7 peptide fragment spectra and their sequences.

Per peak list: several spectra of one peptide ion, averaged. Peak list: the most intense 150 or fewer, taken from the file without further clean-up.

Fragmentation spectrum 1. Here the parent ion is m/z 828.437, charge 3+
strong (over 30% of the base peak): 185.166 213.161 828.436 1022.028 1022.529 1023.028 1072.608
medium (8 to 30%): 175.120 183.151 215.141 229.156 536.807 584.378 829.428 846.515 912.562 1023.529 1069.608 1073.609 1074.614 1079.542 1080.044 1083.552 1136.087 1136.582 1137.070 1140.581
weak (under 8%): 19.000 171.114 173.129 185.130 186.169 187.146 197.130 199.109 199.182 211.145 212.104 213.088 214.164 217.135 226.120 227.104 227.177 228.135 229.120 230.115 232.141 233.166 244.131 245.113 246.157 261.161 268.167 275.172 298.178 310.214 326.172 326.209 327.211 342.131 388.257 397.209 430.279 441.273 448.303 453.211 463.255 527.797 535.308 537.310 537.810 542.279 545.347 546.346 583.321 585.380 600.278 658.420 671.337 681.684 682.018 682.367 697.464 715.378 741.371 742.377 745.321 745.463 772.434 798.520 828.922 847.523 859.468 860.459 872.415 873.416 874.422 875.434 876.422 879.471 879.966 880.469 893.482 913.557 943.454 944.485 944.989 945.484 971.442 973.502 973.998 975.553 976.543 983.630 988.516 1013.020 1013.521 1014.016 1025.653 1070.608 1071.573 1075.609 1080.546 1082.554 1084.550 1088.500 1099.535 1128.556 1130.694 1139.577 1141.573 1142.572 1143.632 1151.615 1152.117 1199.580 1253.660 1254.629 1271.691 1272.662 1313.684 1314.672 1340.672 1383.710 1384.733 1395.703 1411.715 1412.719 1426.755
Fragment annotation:
175.120	y1
246.157	y2
545.347	y5
745.463	y7
846.515	y8
975.553	y9
1072.608	y10
536.807	y10²⁺
1143.632	y11
1271.691	y13
1079.542	y21²⁺
1136.087	y22²⁺
213.161	b2
463.255	b4
1099.535	b10
1340.672	b13
1411.715	b14
527.797	y10-H2O²⁺
859.468	y17-H2O²⁺
185.166	a2
1383.710	a14
828.436	parent³⁺
186.169	a2+i
214.164	b2+i
537.310	y10²⁺+i
537.810	y10²⁺+2i
546.346	y5+i
847.523	y8+i
976.543	y9+i
1073.609	y10+i
1074.614	y10+2i
1075.609	y10+3i
1080.044	y21²⁺+i
1080.546	y21²⁺+2i
1136.582	y22²⁺+i
1137.070	y22²⁺+2i
1384.733	a14+i
1412.719	b14+i
Rank 1: LVLDPGMGFFLGAAPETSLSVLAR + a sodium ion in place of a proton (+21.982 Da) (site open) (secure)

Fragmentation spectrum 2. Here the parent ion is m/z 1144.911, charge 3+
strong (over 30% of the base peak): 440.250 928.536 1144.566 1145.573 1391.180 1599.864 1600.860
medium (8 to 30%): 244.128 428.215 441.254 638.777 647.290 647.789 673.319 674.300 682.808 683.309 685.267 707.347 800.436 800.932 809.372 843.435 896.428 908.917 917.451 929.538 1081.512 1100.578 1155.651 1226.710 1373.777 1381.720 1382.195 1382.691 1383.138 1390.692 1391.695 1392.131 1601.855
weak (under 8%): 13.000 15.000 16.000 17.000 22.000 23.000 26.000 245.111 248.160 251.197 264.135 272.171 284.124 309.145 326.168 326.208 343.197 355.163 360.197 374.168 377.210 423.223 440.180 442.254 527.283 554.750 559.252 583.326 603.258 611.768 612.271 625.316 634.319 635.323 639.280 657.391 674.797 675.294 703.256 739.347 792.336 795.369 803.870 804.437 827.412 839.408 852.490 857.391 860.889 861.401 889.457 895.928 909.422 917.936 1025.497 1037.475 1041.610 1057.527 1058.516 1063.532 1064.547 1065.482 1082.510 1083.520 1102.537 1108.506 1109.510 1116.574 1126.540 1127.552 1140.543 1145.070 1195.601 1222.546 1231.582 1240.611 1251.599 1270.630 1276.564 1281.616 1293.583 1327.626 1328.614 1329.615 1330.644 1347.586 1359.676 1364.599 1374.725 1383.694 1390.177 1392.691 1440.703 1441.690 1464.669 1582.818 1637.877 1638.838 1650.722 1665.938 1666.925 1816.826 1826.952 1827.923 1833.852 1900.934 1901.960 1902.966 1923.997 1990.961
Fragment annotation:
248.160	y2
928.536	y8
1041.610	y9
1155.651	y10
1226.710	y11
1373.777	y12
1599.864	y14
800.436	y14²⁺
1826.952	y16
809.372	b6
1037.475	b8
1108.506	b9
554.750	b9²⁺
1222.546	b10
611.768	b10²⁺
1293.583	b11
647.290	b11²⁺
1364.599	b12
682.808	b12²⁺
739.347	b13²⁺
803.870	b14²⁺
860.889	b15²⁺
1833.852	b16
917.451	b16²⁺
1582.818	y14-NH3
792.336	b6-NH3
603.258	b10-NH3²⁺
1276.564	b11-NH3
638.777	b11-NH3²⁺
1347.586	b12-NH3
674.300	b12-NH3²⁺
795.369	b14-NH3²⁺
1816.826	b16-NH3
908.917	b16-NH3²⁺
326.168	internal-PVE
374.168	internal-PEF
428.215	internal-ALEN
559.252	internal-PEFAN
612.271	b10²⁺+i
639.280	b11-NH3²⁺+i
647.789	b11²⁺+i
674.797	b12-NH3²⁺+i
675.294	b12-NH3²⁺+2i
683.309	b12²⁺+i
800.932	y14²⁺+i
861.401	b15²⁺+i
909.422	b16-NH3²⁺+i
929.538	y8+i
1109.510	b9+i
1600.860	y14+i
1601.855	y14+2i
Rank 1: HHQT[+43.0058]YVNNANAALENLPEFANLPVEELITK (secure)

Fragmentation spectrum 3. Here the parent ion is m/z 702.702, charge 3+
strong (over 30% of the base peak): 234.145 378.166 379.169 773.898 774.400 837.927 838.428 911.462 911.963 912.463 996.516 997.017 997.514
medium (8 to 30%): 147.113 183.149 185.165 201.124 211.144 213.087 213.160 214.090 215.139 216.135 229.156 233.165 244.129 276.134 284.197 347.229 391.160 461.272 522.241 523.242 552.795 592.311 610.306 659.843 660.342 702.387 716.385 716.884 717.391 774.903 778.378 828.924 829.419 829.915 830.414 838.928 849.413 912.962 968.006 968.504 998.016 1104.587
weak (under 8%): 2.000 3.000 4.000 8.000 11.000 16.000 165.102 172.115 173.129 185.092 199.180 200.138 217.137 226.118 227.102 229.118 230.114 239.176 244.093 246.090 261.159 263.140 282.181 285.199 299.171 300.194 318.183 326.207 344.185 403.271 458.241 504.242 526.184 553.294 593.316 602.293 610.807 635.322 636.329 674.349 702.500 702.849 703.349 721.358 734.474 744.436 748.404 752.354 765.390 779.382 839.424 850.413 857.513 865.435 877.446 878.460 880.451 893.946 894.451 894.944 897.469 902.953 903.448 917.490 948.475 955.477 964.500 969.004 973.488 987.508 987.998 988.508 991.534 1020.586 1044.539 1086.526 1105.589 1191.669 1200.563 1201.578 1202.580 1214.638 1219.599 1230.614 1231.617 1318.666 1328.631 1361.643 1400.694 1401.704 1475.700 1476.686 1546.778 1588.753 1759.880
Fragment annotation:
147.113	y1
234.145	y2
347.229	y3
461.272	y4
592.311	y5
721.358	y6
778.378	y7
849.413	y8
948.475	y9
1104.587	y10
552.795	y10²⁺
1219.599	y11
610.306	y11²⁺
1318.666	y12
659.843	y12²⁺
716.385	y13²⁺
1546.778	y14
773.898	y14²⁺
837.927	y15²⁺
284.197	b3
1759.880	b16
216.135	y2-H2O
1202.580	y11-NH3
765.390	y14-NH3²⁺
828.924	y15-H2O²⁺
829.419	y15-NH3²⁺
902.953	y16-H2O²⁺
987.998	y18-H2O²⁺
285.199	b3+i
553.294	y10²⁺+i
593.316	y5+i
610.807	y11²⁺+i
660.342	y12²⁺+i
716.884	y13²⁺+i
717.391	y13²⁺+2i
774.400	y14²⁺+i
774.903	y14²⁺+2i
779.382	y7+i
829.915	y15-NH3²⁺+i
830.414	y15-NH3²⁺+2i
838.428	y15²⁺+i
838.928	y15²⁺+2i
839.424	y15²⁺+3i
850.413	y8+i
903.448	y16-H2O²⁺+i
988.508	y18-H2O²⁺+i
1105.589	y10+i
Rank 1: IGIF[+0.9840]QDLVDRVAGEMNLSK (secure)

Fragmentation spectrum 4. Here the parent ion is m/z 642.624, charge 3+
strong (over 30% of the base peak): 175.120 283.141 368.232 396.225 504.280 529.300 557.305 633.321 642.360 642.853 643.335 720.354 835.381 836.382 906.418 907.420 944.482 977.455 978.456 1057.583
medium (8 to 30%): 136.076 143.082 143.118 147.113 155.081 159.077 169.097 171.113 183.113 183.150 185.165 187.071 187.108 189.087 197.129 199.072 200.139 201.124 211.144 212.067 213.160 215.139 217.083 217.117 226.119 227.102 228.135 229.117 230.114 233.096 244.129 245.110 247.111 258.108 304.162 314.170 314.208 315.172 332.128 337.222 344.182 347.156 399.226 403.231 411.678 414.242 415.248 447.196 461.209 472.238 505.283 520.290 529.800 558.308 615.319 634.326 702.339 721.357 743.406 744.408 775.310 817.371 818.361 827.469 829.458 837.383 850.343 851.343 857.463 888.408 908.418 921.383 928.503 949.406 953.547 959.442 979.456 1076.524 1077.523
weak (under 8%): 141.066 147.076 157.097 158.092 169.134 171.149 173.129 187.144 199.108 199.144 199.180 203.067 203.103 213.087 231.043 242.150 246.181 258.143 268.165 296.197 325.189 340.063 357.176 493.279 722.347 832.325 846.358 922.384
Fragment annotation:
175.120	y1
304.162	y2
403.231	y3
504.280	y4
633.321	y5
720.354	y6
835.381	y7
906.418	y8
977.455	y9
1076.524	y10
157.097	b2
228.135	b3
850.343	b6
949.406	b7
158.092	y1-NH3
244.129	y4-NH3²⁺
702.339	y6-H2O
817.371	y7-H2O
818.361	y7-NH3
888.408	y8-H2O
959.442	y9-H2O
200.139	a3
242.150	internal-VAA
258.108	internal-AAD
296.197	internal-TLV-H2O
314.208	internal-TLV
357.176	internal-VAAD
505.283	y4+i
634.326	y5+i
721.357	y6+i
836.382	y7+i
837.383	y7+2i
851.343	b6+i
907.420	y8+i
908.418	y8+2i
978.456	y9+i
979.456	y9+2i
1077.523	y10+i
Rank 1: VGAC[+305.0682]TLVAADSETVER (secure)

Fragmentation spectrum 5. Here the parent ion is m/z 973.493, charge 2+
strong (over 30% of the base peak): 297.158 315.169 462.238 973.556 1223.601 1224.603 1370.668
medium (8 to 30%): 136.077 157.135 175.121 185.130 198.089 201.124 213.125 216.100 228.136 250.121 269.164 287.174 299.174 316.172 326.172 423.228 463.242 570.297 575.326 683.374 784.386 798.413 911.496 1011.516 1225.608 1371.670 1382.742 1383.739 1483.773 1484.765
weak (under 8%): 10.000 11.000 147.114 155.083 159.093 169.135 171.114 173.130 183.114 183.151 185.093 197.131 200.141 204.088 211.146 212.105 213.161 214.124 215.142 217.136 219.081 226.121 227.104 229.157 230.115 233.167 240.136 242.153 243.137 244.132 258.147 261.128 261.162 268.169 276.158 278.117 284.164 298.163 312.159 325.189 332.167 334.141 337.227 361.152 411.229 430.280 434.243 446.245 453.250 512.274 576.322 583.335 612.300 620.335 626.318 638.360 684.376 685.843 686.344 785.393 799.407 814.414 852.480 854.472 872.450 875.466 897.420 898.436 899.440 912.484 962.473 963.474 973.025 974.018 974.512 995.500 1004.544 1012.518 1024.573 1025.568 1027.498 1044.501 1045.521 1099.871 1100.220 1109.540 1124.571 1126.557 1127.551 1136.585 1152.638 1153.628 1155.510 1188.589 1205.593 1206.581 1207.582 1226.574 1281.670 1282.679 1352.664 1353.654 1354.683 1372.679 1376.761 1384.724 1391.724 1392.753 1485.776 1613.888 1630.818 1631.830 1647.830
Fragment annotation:
147.114	y1
276.158	y2
423.228	y3
570.297	y4
798.413	y6
911.496	y7
1024.573	y8
1484.765	y12
1647.830	y13
185.130	b2
299.174	b3
462.238	b4
258.147	y2-H2O
157.135	a2
434.243	a4
136.077	Y immonium
463.242	b4+i
799.407	y6+i
912.484	y7+i
1025.568	y8+i
1485.776	y12+i
Rank 1: ALNYTTEQ[+0.9840]ILDLFFEK (probable)

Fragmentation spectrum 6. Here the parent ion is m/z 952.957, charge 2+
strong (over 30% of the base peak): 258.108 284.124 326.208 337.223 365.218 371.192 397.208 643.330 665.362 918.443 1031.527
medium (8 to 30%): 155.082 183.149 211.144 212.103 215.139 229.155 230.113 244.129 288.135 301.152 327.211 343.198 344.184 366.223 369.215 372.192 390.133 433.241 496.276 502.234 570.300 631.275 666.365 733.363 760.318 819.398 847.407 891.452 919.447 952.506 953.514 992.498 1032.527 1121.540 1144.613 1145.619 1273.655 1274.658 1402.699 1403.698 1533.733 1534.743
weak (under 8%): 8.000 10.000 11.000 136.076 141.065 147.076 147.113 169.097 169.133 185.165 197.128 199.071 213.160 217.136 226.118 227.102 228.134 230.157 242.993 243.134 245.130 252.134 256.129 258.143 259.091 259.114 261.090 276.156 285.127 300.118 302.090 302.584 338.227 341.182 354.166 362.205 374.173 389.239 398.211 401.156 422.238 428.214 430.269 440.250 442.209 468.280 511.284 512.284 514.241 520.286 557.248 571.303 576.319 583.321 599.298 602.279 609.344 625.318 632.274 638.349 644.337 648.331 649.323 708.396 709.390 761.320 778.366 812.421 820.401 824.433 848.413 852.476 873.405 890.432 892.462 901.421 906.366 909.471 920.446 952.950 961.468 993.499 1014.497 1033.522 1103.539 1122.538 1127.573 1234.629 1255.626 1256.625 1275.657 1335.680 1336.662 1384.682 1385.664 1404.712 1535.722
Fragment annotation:
147.113	y1
362.205	y3
433.241	y4
570.300	y5
733.363	y6
847.407	y7
918.443	y8
1031.527	y9
1144.613	y10
1273.655	y11
1402.699	y12
1533.733	y13
259.091	b2
901.421	y8-NH3
1014.497	y9-NH3
1256.625	y11-NH3
1384.682	y12-H2O
1385.664	y12-NH3
354.166	b3-H2O
344.184	a3
952.950	parent²⁺
136.076	Y immonium
571.303	y5+i
848.413	y7+i
919.447	y8+i
920.446	y8+2i
1032.527	y9+i
1033.522	y9+2i
1145.619	y10+i
1274.658	y11+i
1275.657	y11+2i
1403.698	y12+i
1404.712	y12+2i
1534.743	y13+i
1535.722	y13+2i
Rank 1: D[+43.9898]VLMEEIIANYHANTK (secure)

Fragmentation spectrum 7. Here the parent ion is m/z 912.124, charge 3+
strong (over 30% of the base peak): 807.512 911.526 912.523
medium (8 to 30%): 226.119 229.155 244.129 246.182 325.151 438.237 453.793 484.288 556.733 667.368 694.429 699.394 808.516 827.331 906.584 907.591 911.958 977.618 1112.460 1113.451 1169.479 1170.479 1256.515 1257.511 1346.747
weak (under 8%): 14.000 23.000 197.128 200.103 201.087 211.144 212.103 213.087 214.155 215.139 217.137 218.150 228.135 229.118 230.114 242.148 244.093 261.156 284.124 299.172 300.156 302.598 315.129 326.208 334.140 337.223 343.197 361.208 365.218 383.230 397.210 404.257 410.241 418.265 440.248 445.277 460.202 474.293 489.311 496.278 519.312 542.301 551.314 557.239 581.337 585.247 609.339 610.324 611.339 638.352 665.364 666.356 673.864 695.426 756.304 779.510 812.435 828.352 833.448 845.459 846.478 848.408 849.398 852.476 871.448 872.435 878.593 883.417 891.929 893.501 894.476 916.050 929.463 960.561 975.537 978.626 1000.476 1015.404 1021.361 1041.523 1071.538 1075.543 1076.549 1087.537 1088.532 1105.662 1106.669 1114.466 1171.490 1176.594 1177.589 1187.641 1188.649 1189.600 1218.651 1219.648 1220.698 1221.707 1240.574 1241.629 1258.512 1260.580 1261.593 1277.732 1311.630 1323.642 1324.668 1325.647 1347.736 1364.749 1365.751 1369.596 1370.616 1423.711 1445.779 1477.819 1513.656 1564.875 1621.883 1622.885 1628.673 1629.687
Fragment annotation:
218.150	y2
418.265	y4
519.312	y5
1370.616	y13
484.288	b4
581.337	b5
694.429	b6
807.512	b7
404.257	b7²⁺
906.584	b8
453.793	b8²⁺
977.618	b9
489.311	b9²⁺
1105.662	b10
1220.698	b11
1277.732	b12
1364.749	b13
1477.819	b14
1564.875	b15
1621.883	b16
445.277	b8-NH3²⁺
1346.747	b13-H2O
673.864	b13-H2O²⁺
779.510	a7
878.593	a8
212.103	internal-GPG
299.172	internal-VAQ
315.129	internal-AQD
695.426	b6+i
808.516	b7+i
907.591	b8+i
978.626	b9+i
1106.669	b10+i
1221.707	b11+i
1347.736	b13-H2O+i
1365.751	b13+i
1622.885	b16+i
Rank 1: VRIDPIIVAQDGSLSGPGM[+15.9949]AC[+119.0041]TTVAK (secure)

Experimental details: The sample is from Escherichia coli. For these spectra the fragmentation method was HCD.